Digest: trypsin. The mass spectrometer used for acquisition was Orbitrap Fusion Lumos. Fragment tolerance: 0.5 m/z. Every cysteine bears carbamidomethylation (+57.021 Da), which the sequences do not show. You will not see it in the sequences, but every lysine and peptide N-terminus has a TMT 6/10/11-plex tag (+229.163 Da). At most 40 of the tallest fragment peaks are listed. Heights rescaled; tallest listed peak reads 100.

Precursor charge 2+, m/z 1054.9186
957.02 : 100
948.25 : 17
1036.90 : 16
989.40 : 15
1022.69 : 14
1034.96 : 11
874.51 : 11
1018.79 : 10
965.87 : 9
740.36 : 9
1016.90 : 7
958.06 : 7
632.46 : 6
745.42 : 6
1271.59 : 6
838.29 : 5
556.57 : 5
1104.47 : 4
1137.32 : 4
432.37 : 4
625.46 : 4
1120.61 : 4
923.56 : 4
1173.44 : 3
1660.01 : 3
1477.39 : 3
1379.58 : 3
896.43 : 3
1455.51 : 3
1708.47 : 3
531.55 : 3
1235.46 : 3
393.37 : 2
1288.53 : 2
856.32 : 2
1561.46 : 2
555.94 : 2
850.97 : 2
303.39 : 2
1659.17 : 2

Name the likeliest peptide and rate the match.
YYS[Phospho]DS[Phospho]DDELTVEQR
Reliability: 99%

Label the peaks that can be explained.
mz,ion
989.40,y8
1022.69,b6-98
874.51,y7
740.36,b4-98
632.46,y5
745.42,y6
1271.59,y10
838.29,b4
556.57,b2
1104.47,y9
1137.32,b7-98
432.37,y3
625.46,b3-98
1120.61,b6
1173.44,y10-98
1477.39,b9
1379.58,b9-98
1455.51,y12-98
531.55,y4
1235.46,b7
393.37,b1
1288.53,y11-98
856.32,y7-18
303.39,y2

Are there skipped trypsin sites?
No, none.